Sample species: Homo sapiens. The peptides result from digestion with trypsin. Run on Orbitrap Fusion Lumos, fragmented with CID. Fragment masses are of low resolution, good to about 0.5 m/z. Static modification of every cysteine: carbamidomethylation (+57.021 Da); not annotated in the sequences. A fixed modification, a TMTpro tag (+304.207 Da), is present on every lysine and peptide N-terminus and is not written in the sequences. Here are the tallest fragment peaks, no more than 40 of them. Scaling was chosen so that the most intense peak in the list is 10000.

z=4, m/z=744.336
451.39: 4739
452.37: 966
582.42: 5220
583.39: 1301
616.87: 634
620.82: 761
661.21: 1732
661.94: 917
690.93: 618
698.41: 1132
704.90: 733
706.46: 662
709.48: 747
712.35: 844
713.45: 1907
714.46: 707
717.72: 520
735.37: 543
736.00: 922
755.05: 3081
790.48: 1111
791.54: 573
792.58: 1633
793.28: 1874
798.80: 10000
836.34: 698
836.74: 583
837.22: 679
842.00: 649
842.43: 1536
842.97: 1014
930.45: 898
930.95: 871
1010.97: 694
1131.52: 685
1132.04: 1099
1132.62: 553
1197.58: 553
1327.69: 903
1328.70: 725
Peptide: Q(+0.98)HMDSSTSAASSSNYCNQMMK [35%]; alternatively QHMDSSTSAASSSN(+0.98)YCNQMMK [35%]; alternatively QHMDSSTSAASSSNYCNQ(+0.98)MMK [10%]; alternatively QHMDSSTSAASSSNYCN(+0.98)QMMK [10%]
The site of the modification is ambiguous.
Precursor neutral mass: 2973.315 Da
Matched peaks, taking the likeliest candidate: 451.39 y1, 582.42 y2, 713.45 y3, 661.21 b10^2, 704.90 b11^2, 930.45 b15^2, 1131.52 b18^2, 452.37 y1 iso1, 583.39 y2 iso1, 714.46 y3 iso1